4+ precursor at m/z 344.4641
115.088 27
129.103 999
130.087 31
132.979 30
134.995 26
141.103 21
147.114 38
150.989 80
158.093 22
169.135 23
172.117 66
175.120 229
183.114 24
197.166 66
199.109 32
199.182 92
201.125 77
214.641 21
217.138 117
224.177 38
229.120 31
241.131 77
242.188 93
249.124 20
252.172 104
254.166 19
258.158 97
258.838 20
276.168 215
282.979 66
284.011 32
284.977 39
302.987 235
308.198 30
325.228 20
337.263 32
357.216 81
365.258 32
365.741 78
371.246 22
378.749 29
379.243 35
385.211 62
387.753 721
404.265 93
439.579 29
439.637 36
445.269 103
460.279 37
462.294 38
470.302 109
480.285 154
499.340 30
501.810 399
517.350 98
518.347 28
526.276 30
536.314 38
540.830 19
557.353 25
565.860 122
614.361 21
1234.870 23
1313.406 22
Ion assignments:
y1-NH3: 158.093
y1: 175.120
int(LD-CO): 201.125
a2: 217.138
int(LD): 229.120
int(LK): 242.188
y2-H2O: 258.158
y6+++: 258.838
y2: 276.168
int(KLD): 357.216
int(TRI): 371.246
y6-H2O++: 378.749
y6-NH3++: 379.243
y6++: 387.753
y3: 404.265
y7++: 445.269
int(LKLD): 470.302
y4-H2O: 499.340
y8++: 501.810
y4: 517.350
y9++: 565.860
Likeliest peptide: MLKLDTRIKTR (confidence 99%)
PTMs: none
Elemental formula: C59H111N19O16S
Theoretical neutral mass: 1373.8177 Da
Precursor error: +7.0 ppm
Matched intensity: 48%
Bonds covered: 8 of 10
Neutral mass: 1373.827 Da
Order taken from the database: M1-L2, T6-R7

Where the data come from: Sample from Homo sapiens. The sample was digested using trypsin. Spectra were acquired by HCD fragmentation.